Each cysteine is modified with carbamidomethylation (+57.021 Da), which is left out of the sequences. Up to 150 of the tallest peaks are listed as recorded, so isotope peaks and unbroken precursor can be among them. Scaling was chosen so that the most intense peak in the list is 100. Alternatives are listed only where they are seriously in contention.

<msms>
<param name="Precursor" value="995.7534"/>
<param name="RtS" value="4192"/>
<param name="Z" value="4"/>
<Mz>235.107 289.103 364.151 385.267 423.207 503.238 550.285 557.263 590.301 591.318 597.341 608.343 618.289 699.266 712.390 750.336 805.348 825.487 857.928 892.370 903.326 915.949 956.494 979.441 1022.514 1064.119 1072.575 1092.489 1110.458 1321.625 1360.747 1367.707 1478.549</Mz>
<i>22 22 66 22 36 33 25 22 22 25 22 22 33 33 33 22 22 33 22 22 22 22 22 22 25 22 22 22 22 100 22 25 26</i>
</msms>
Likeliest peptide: AYEIICQTMQENSGLVVTLPHEVADEQVLQQALRP
Estimated probability: 60%
Lower-ranked matches: none found
Ion assignments: 235.107 = b2; 364.151 = b3; 590.301 = b5; 591.318 = y10++; 712.390 = y6; 750.336 = b6; 825.487 = y7; 857.928 = y15-H2O++; 979.441 = b8; 1022.514 = y18++; 1092.489 = b9-H2O; 1367.707 = y12

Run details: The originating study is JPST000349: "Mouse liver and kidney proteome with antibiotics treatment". Species sampled: Mus musculus. The sample: material: liver. Digest: trypsin. Spectra were acquired on TripleTOF 5600.